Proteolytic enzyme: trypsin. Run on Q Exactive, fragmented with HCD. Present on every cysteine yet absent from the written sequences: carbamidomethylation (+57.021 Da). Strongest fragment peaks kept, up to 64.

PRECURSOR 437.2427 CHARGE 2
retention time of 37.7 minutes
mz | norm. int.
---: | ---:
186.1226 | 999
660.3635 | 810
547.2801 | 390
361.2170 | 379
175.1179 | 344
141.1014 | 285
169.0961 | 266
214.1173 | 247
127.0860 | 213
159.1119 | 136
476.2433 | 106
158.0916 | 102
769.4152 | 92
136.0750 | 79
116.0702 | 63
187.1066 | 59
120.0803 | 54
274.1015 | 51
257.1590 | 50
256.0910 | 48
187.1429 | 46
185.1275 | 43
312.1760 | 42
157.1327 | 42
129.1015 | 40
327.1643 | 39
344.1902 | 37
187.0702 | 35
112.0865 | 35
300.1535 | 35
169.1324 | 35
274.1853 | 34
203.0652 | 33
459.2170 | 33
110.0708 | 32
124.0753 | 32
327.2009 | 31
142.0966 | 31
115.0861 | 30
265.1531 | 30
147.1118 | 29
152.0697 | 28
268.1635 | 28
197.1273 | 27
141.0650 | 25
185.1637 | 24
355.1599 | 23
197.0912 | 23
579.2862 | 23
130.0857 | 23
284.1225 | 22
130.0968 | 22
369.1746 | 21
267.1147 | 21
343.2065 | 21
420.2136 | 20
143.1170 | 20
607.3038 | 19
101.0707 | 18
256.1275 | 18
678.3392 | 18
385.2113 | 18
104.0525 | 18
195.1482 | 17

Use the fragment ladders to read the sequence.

Precursor (2+) at m/z 437.2427: neutral mass 872.471 Da.

y ladder as read from the C-terminus, with water plus a proton (19.018) as the base:
y1 175.1179: +156.1001 = R
y2 274.1853: +99.0674 = V
y3 361.2170: +87.0317 = S
y4 476.2433: +115.0263 = D
y5 547.2801: +71.0368 = A
y6 660.3635: +113.0834 = L/I
Gap from the last y ion to MH+: 213.11 = perhaps G + R, or N + V (order unknown)

b ions read from the N-terminal end; the starting point is a proton (1.007):
b2 214.1173: +213.1100 = perhaps G + R, or N + V (order unknown)
b3 327.2009: +113.0836 = L/I

These singly charged ions give only part of the sequence: <gap 213.1100>LADSVR. I and L are not distinguished.

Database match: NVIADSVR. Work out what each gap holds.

213.1100 = NV (calculated 213.111)
The peptide's calculated mass is 872.472 Da.

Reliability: confident
Peak annotations:
a2	186.1226
y6	660.3635
y5	547.2801
y3	361.2170
y1	175.1179
int SV-18	169.0961
b2	214.1173
int SV-28	159.1119
y4	476.2433
y1-17	158.0916
int SV	187.1066
int ADS	274.1015
y2-17	257.1590
int ADS-18	256.0910
int IA	185.1275
int IA-28	157.1327
y3-17	344.1902
int AD	187.0702
immonium R-17	112.0865
int IAD	300.1535
y2	274.1853
int DS	203.0652
y4-17	459.2170
b3	327.2009
b2-17	197.0912
y3-18	343.2065